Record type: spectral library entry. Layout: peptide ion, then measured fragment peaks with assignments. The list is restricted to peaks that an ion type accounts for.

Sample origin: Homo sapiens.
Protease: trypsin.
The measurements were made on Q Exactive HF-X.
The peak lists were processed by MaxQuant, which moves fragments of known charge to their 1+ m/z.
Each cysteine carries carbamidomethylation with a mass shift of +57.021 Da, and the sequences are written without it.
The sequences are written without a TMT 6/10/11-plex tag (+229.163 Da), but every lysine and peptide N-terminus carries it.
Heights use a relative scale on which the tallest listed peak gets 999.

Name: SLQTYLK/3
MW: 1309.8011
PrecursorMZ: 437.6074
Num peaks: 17
101.071 89 immonium Q
136.076 999 immonium Y
230.171 335 cleaved tag
289.208 51 a1
317.203 320 b1
376.277 873 y1
402.292 143 a2
412.277 29 b2-H2O
430.287 478 b2
489.361 698 y2
530.352 90 a3
558.346 464 b3
631.399 75 a4
641.383 214 b4-H2O
652.425 106 y3
659.394 201 b4
753.472 39 y4
P(correct): 99%